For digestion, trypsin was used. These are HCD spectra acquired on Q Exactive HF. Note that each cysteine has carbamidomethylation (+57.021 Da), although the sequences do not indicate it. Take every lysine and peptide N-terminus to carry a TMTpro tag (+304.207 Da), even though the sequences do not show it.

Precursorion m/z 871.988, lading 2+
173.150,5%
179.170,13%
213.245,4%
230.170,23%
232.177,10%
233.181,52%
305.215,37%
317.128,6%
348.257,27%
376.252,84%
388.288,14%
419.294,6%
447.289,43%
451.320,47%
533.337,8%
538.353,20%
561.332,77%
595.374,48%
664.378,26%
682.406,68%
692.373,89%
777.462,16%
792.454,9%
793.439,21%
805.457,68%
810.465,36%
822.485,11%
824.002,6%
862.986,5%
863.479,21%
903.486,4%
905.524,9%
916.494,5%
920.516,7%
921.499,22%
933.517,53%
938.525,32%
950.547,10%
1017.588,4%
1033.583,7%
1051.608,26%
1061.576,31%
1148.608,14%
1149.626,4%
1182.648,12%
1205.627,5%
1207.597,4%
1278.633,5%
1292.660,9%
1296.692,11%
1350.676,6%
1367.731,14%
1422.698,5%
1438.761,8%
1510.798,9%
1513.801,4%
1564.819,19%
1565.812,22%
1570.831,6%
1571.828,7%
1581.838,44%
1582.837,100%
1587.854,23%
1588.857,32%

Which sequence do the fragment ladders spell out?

Given a precursor m/z of 871.988 and a charge of 2+, the neutral mass equals 1741.961 Da.

y ions in order from the C-terminus, measured from water plus a proton (19.018):
y1 451.320: +432.302 = K(+304.21)
y2 538.353: +87.033 = S
y3 595.374: +57.021 = G
y4 682.406: +87.032 = S
y5 810.465: +128.059 = Q
y6 938.525: +128.060 = Q
y7 1051.608: +113.083 = L/I
y8 1182.648: +131.040 = M
y9 1296.692: +114.044 = N
y10 1367.731: +71.039 = A
The whole peptide (MH+) lies 375.24 above the last y ion, matching A with the terminal +304.21

For the b series, read from the N-terminus and start from a proton (1.007):
b1 376.252: +375.245 = A with the terminal +304.21
b2 447.289: +71.037 = A
b3 561.332: +114.043 = N
b4 692.373: +131.041 = M
b5 805.457: +113.084 = L/I
b6 933.517: +128.060 = Q
b7 1061.576: +128.059 = Q
b8 1148.608: +87.032 = S
b9 1205.627: +57.019 = G
b10 1292.660: +87.033 = S
From the final b ion to the whole peptide (MH+ minus water): 432.30 = K(+304.21)

With a calculated mass of 1741.964 Da, AANMLQQSGSK is the matched peptide. These steps cannot tell L from I.

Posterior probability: 99%
Peak annotations:
whole tag: 305.215
internal ANM: 317.128
a1: 348.257
b1: 376.252
a2: 419.294
b2: 447.289
y1: 451.320
a3: 533.337
y2: 538.353
b3: 561.332
y3: 595.374
a4: 664.378
y4: 682.406
b4: 692.373
a5: 777.462
y5-H2O: 792.454
y5-NH3: 793.439
b5: 805.457
y5: 810.465
precursor-H2O++: 862.986
precursor-NH3++: 863.479
a6: 905.524
b6-NH3: 916.494
y6-H2O: 920.516
y6-NH3: 921.499
b6: 933.517
y6: 938.525
a7: 1033.583
y7: 1051.608
b7: 1061.576
b8: 1148.608
y8: 1182.648
b9: 1205.627
b10: 1292.660
y9: 1296.692
y10: 1367.731